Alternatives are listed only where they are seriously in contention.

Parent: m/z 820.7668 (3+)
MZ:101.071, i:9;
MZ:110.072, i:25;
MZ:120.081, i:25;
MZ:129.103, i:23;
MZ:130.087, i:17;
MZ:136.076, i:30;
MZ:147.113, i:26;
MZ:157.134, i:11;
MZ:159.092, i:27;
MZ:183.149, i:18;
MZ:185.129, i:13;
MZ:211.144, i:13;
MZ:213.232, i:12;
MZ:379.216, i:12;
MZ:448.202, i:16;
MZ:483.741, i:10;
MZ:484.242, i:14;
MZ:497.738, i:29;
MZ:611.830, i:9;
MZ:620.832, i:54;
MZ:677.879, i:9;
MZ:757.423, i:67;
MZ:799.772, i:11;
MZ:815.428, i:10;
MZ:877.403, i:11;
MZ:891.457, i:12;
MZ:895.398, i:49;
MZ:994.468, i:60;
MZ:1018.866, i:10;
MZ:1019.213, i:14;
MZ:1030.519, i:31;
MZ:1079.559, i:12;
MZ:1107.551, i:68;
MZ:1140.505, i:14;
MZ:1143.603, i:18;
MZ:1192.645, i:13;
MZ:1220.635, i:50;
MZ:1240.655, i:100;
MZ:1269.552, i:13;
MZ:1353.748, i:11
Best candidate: MRDSYIEVLLPLGTDPELRDK [0.90]
Modifications: none
Calculated mass: 2459.2730 Da
Precursor mass error: +2.3 ppm
Explained intensity: 76%
Backbone bonds with an ion: 8 of 20
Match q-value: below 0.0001
Source protein: Acyl-coenzyme A thioesterase 9, mitochondrial (Acot9, Q9R0X4)
Taxon: Mus musculus
Observed mass: 2459.279 Da
Assignments:
| m/z | ion |
|---|---|
| 147.113 | y1 |
| 757.423 | y6 |
| 379.216 | y6(2+) |
| 1030.519 | y9 |
| 1143.603 | y10 |
| 1240.655 | y11 |
| 620.832 | y11(2+) |
| 1353.748 | y12 |
| 895.398 | b7 |
| 448.202 | b7(2+) |
| 994.468 | b8 |
| 497.738 | b8(2+) |
| 1107.551 | b9 |
| 1220.635 | b10 |
| 129.103 | y1-H2O |
| 130.087 | y1-NH3 |
| 611.830 | y11-H2O(2+) |
| 1079.559 | a9 |
| 1192.645 | a10 |
| 183.149 | int LP-CO |
| 211.144 | int LP |
| 484.242 | int PLGTD |
| 136.076 | imm. Y |

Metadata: The sample was taken from Mus musculus. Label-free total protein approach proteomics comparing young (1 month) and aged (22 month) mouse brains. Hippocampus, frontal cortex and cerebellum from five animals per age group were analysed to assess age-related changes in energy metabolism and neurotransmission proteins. Sample details: strain: C57BL/10J; extract: SDS lysate, MED FASP LysC and trypsin digest. Cleavage enzyme: trypsin. Spectra were recorded on Q Exactive HF using HCD fragmentation.